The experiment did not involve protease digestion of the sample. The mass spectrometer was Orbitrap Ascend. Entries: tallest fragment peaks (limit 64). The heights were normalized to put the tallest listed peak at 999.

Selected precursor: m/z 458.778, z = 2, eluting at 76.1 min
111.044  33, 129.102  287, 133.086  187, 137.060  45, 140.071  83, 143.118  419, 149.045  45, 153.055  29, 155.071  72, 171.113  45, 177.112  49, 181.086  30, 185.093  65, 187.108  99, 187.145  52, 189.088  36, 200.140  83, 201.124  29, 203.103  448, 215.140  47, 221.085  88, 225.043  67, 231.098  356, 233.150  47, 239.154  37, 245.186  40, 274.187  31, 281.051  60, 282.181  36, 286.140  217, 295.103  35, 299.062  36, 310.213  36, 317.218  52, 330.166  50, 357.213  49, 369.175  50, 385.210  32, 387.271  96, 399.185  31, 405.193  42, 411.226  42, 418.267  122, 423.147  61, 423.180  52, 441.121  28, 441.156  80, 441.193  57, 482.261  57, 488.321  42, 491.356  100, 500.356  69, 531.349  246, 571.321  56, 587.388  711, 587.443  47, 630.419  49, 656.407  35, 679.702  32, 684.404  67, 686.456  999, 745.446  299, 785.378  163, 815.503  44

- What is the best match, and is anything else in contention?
  TEVSLLRV - 99%

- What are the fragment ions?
  274.187 [y2 +RV]; 387.271 [y3 +L]; 500.356 [y4 +L]; 587.388 [y5 +S]; 686.456 [y6 +V]; 815.503 [y7 +E]; 231.098 [b2 +TE]; 330.166 [b3 +V]; 399.185 [b4-H2O]; 203.103 [a2]

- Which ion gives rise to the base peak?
  The ion observed at m/z 686.456 is y6. It represents the last 6 residues (VSLLRV), charge 1+.

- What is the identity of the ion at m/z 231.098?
  The peak at m/z 231.098 is b2: the first 2 residues (TE), charge 1+.